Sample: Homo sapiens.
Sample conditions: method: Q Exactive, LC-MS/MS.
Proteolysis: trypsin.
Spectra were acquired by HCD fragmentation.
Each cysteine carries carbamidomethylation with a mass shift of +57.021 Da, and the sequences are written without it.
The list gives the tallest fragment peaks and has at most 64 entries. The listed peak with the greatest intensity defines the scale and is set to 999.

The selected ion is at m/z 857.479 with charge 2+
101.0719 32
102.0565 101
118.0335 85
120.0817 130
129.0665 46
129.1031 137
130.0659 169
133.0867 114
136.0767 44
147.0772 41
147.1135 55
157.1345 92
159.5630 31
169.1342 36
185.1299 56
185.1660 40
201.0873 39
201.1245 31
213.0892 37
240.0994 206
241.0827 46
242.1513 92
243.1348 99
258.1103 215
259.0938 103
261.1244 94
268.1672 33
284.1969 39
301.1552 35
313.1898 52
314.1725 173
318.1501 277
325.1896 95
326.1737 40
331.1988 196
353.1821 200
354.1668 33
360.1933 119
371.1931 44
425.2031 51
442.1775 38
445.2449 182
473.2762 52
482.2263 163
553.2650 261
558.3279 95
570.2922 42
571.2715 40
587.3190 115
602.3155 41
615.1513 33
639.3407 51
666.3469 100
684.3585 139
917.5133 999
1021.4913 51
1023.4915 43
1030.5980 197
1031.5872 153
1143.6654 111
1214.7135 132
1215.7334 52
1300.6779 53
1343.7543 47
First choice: EQLQ(+0.98)ALIPYVLNPSK
Confidence: very strong, 99%
Modifications: deamidation on Q4
Calculated monoisotopic mass: 1712.9349 Da
Explained intensity: 72%
Backbone bonds with an ion: 10 of 14
Protein match: Atlastin-3 (ATL3, Q6DD88)
Residues: 291-305
Species: Homo sapiens
Measured neutral mass: 1712.943 Da
Order taken from the database: E1-Q2, P8-V10, P13-S14
Marked peaks: 917.5133 is y8 | 553.2650 is b5-H2O | 258.1103 is b2 | 240.0994 is b2-H2O | 353.1821 is b3-H2O | 1030.5980 is y9 | 331.1988 is y3 | 445.2449 is y4 | 314.1725 is y3-NH3 | 482.2263 is b4-H2O | 684.3585 is b6 | 129.1031 is y1-H2O | 1214.7135 is y11 | 360.1933 is int. PYV | 587.3190 is int. PYVLN | 1143.6654 is y10 | 102.0565 is a1 | 666.3469 is b6-H2O | 243.1348 is int. LQ(+0.98) | 325.1896 is int. LNP | 558.3279 is y5 | 261.1244 is int. PY | 157.1345 is int. AL-CO | 242.1513 is int. QL | 185.1299 is int. AL | 147.1135 is y1 | 313.1898 is y3-H2O | 473.2762 is int. IPYV | 1343.7543 is y12 | 241.0827 is b2-NH3 | 136.0767 is immonium Y | 371.1931 is b3 | 571.2715 is b5 | 201.0873 is int. Q(+0.98)A | 354.1668 is b3-NH3 | 101.0719 is immonium Q